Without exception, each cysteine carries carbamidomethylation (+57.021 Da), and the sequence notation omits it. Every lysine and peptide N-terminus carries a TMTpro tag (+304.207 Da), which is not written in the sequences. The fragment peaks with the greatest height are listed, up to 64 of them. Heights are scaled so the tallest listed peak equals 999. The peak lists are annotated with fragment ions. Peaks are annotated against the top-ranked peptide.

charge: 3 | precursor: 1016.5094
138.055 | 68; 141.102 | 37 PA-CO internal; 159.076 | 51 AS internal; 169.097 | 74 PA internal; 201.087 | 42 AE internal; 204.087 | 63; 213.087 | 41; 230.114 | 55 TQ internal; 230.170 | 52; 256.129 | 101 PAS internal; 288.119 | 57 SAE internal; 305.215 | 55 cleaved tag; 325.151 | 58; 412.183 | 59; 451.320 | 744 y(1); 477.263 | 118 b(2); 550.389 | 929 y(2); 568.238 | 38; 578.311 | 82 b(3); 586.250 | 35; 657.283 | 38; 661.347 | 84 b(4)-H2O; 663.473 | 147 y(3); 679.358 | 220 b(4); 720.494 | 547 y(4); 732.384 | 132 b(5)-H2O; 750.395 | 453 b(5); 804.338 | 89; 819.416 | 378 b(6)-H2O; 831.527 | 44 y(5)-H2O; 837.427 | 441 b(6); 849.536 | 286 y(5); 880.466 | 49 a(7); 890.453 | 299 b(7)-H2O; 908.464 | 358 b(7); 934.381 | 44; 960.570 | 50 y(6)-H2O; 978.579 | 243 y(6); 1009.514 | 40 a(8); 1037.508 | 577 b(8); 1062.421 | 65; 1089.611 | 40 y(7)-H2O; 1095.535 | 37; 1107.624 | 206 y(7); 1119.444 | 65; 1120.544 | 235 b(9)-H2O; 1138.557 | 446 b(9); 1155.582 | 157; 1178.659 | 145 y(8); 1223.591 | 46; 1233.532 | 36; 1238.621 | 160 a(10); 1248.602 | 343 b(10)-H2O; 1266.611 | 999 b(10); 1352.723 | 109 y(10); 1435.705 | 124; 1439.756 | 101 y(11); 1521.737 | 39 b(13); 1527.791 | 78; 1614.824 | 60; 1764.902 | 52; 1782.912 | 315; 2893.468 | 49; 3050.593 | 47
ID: GDTTASAETQPASSSSSAEEEGIVK
Confidence in the match: near certain
Alternative assignments: none found
Modified residues: only the fixed ones
Elemental formula: C113[13C]14H209N29[15N]4O52
Monoisotopic mass: 3046.5075 Da
Error: -0.4 ppm
Matched intensity: 85%
Bond coverage: 20 of 24
Residues the ladder does not order: G1-D2, P11-S13

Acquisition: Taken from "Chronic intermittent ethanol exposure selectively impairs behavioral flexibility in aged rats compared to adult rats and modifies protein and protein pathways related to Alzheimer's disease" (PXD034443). The sample derives from Rattus norvegicus. Experimental condition: material: hippocampus; time: young adult (8 weeks old at start); tmt mix: ethanol gavage and water gavage rats; fraction: 7. The digesting enzyme was trypsin. Spectrometer: Q Exactive HF.